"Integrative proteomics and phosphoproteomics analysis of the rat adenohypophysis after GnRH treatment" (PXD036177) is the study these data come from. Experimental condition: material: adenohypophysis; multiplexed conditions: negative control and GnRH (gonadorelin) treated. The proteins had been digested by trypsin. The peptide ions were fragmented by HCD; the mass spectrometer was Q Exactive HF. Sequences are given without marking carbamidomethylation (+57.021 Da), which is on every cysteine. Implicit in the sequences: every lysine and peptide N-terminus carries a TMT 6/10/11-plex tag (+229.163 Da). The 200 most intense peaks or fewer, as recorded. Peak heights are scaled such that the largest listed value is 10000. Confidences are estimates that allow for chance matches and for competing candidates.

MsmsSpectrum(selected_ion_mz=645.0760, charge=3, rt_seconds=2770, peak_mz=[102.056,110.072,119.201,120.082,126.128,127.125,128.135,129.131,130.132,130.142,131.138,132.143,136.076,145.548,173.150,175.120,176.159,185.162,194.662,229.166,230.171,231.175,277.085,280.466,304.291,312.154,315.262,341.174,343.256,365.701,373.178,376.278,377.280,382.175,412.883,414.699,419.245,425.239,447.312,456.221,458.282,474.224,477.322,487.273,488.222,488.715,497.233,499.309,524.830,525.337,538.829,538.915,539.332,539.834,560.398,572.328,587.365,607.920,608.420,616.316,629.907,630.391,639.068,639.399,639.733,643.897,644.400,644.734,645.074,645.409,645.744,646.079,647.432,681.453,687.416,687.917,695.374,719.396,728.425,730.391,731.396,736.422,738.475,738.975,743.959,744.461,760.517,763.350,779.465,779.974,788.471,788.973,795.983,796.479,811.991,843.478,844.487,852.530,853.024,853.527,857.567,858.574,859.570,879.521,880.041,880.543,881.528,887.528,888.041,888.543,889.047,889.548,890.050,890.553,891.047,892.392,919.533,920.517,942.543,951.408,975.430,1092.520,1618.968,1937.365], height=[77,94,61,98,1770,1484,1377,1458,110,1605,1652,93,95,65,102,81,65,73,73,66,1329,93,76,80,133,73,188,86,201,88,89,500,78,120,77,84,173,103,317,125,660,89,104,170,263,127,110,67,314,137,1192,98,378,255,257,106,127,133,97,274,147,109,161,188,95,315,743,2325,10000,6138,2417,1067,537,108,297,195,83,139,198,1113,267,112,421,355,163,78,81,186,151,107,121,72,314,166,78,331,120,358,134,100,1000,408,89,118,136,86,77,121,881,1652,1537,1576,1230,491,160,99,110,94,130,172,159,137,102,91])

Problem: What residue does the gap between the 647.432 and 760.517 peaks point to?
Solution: The difference is 113.085, which corresponds to leucine or isoleucine (L/I), residue mass 113.084.

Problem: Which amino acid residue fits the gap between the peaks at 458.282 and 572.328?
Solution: Here the gap is 114.046, a match for asparagine (N) with its residue mass of 114.043.

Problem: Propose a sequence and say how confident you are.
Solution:
1. IDNFKPLSLAK (99%)

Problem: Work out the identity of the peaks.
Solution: 376.28 y1, 447.31 y2, 560.40 y3, 647.43 y4, 760.52 y5, 857.57 y6, 607.92 y7²⁺, 681.45 y8²⁺, 738.48 y9²⁺, 795.98 y10²⁺, 343.26 b1, 458.28 b2, 572.33 b3, 719.40 b4, 538.83 b5²⁺, 587.37 b6²⁺, 687.42 b8²⁺, 743.96 b9²⁺, 315.26 a1, 639.07 precursor-H2O³⁺, 645.07 precursor³⁺, 120.08 imm F, 230.17 tag ion, 126.13 tag reporter, 127.13 tag reporter, 128.14 tag reporter, 129.13 tag reporter, 130.13 tag reporter, 130.14 tag reporter, 131.14 tag reporter, 132.14 tag reporter+i, 231.18 tag ion+i, 377.28 y1+i, 539.33 b5²⁺+i, 539.83 b5²⁺+2i, 608.42 y7²⁺+i, 639.40 precursor-H2O³⁺+i, 639.73 precursor-H2O³⁺+2i, 645.41 precursor³⁺+i, 645.74 precursor³⁺+2i, 646.08 precursor³⁺+3i, 687.92 b8²⁺+i, 738.98 y9²⁺+i, 744.46 b9²⁺+i, 796.48 y10²⁺+i, 858.57 y6+i, 859.57 y6+2i

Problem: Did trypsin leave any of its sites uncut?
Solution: Count: 0.

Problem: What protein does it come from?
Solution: Transmembrane protein 43 (Tmem43, Q5XIP9), residues 200 to 210.

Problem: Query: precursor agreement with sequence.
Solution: Since the calculated m/z is 645.0745, the error works out to +2.3 ppm.

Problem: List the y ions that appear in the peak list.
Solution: y1, y2, y3, y4, y5, y6, y7, y8, y9 and y10.